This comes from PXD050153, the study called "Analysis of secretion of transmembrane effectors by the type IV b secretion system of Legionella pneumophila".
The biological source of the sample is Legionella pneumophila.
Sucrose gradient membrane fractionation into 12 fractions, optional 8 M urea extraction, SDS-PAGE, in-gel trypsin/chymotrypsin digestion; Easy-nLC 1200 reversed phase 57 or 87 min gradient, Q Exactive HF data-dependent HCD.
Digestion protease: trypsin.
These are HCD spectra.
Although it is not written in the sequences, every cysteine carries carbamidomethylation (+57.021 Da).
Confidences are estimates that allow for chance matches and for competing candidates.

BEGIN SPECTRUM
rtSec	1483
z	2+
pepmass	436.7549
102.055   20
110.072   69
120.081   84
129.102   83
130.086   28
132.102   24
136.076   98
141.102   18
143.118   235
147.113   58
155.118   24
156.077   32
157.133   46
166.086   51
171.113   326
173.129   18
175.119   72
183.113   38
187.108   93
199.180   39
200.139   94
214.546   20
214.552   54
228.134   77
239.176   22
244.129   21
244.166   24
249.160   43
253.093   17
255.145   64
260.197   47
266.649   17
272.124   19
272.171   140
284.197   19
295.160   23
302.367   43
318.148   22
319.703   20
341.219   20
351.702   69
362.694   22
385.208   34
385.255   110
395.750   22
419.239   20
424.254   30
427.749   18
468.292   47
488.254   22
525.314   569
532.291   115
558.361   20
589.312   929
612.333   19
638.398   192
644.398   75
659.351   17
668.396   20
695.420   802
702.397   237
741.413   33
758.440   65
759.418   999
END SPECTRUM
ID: IGIGM(+15.99)LPR, probability 0.99
Modified residues: oxidation on M5 | Elemental formula: C38H69N11O10S | Precursor error: +0.3 ppm | Intensity explained: 77% | Bond coverage: 7 of 7 | Cleavage: one end was not made by the enzyme | Order not shown by the fragments: none
Ion assignments: [(175.12, "y1"), (272.17, "y2"), (385.26, "y3"), (532.29, "y4"), (266.65, "y4++"), (589.31, "y5"), (295.16, "y5++"), (702.40, "y6"), (351.70, "y6++"), (759.42, "y7"), (171.11, "b2"), (284.20, "b3"), (341.22, "b4"), (488.25, "b5"), (255.15, "y2-NH3"), (468.29, "y4-CH4SO"), (525.31, "y5-CH4SO"), (638.40, "y6-CH4SO"), (319.70, "y6-CH4SO++"), (695.42, "y7-CH4SO"), (424.25, "b5-CH4SO"), (143.12, "a2"), (427.75, "prec-H2O++"), (228.13, "int GIG"), (318.15, "int IGM(+15.99)")]